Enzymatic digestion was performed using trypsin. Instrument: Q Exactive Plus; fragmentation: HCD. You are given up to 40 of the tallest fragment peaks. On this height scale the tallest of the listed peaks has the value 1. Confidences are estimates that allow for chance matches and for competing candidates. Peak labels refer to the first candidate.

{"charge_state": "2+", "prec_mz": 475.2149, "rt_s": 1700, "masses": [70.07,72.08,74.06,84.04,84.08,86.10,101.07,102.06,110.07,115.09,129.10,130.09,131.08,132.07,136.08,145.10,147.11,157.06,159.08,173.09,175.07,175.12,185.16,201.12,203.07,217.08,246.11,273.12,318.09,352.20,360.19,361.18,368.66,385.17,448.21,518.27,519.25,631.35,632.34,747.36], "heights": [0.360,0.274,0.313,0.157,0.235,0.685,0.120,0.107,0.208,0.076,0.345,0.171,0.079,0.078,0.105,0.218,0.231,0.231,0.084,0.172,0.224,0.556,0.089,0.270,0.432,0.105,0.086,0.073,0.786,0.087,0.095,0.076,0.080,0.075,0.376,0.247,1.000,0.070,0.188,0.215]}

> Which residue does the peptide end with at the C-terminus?
The residue is arginine (R).

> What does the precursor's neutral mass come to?
Result 948.415 Da; calc: (m/z − 1.00728) × 2.

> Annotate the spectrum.
y_1 +R 175.12, y_3 +AD 361.18, y_4 +S 448.21, y_5 +A 519.25, y_6 +I 632.34, y_7 +D 747.36, b_2 +SD 203.07, b_3 +D 318.09, y_2-NH3 273.12, a_2 175.07, int. AS-CO 131.08, int. AS 159.08, imm(L/I) 86.10

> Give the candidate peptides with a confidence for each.
SDDIASADR
Match confidence: 99%
Alternative assignments: none